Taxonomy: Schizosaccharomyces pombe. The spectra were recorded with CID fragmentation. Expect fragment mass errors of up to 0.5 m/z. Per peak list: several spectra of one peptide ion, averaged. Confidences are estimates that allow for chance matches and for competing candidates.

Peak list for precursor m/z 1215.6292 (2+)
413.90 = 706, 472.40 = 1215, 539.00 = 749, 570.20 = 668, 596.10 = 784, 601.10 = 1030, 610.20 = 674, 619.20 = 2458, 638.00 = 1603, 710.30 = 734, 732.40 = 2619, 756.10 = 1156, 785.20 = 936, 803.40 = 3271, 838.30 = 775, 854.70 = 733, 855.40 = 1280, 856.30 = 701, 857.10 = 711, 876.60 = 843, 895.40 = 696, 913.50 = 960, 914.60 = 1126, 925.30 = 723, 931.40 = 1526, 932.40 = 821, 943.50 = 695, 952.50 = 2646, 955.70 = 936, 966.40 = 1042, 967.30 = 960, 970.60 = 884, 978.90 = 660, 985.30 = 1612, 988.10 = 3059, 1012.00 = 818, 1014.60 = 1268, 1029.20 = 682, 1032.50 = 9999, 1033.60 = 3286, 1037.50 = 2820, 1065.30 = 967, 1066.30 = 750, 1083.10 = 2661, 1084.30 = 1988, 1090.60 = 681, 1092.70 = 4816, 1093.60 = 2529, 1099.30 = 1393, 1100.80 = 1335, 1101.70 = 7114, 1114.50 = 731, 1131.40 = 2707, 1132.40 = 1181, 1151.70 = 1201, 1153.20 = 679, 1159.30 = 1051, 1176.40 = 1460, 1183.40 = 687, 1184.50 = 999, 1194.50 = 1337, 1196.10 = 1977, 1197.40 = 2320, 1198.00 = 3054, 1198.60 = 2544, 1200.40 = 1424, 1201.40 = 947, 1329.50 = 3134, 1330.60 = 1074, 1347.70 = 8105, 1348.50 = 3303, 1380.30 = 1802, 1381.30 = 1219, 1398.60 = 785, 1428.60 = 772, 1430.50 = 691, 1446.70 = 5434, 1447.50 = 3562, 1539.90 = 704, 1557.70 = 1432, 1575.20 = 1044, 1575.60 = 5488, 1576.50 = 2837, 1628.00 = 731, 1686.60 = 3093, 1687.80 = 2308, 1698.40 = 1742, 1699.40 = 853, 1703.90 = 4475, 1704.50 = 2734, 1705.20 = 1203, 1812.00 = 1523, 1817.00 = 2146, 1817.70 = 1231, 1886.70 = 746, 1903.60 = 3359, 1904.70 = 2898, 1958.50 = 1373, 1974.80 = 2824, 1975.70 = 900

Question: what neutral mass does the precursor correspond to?
Computed: 2429.244 Da. Method: (m/z − 1.00728) × 2.

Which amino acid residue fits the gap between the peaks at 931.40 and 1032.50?
The separation is 101.10, consistent with threonine (T) at residue mass 101.05.

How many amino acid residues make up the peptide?
The peptide is 22 residues long.

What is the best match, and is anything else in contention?
#1 IDQVASLQEVESVTQALFHTSK - firm, 99%

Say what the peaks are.
* 472.40 = y(4)
* 619.20 = y(5)
* 732.40 = y(6)
* 803.40 = y(7)
* 931.40 = y(8)
* 1032.50 = y(9)
* 1131.40 = y(10)
* 1347.70 = y(12)
* 1446.70 = y(13)
* 1575.60 = y(14)
* 1703.90 = y(15)
* 1817.00 = y(16)
* 1903.60 = y(17)
* 952.50 = y(17)^2+
* 1974.80 = y(18)
* 988.10 = y(18)^2+
* 1037.50 = y(19)^2+
* 1101.70 = y(20)^2+
* 1159.30 = y(21)^2+
* 855.40 = b(8)
* 1398.60 = b(13)
* 1628.00 = b(15)
* 1812.00 = b(17)
* 913.50 = y(8)-18
* 1114.50 = y(10)-17
* 1428.60 = y(13)-18
* 1557.70 = y(14)-18
* 943.50 = y(17)-18^2+
* 978.90 = y(18)-18^2+
* 1092.70 = y(20)-18^2+
* 596.10 = b(6)-18
* 710.30 = b(7)-17
* 838.30 = b(8)-17
* 966.40 = b(9)-18
* 1194.50 = b(11)-18
* 856.30 = b(8) M+1
* 932.40 = y(8) M+1
* 1033.60 = y(9) M+1
* 1132.40 = y(10) M+1
* 1348.50 = y(12) M+1
* 1447.50 = y(13) M+1
* 1576.50 = y(14) M+1
* 1904.70 = y(17) M+1
* 1975.70 = y(18) M+1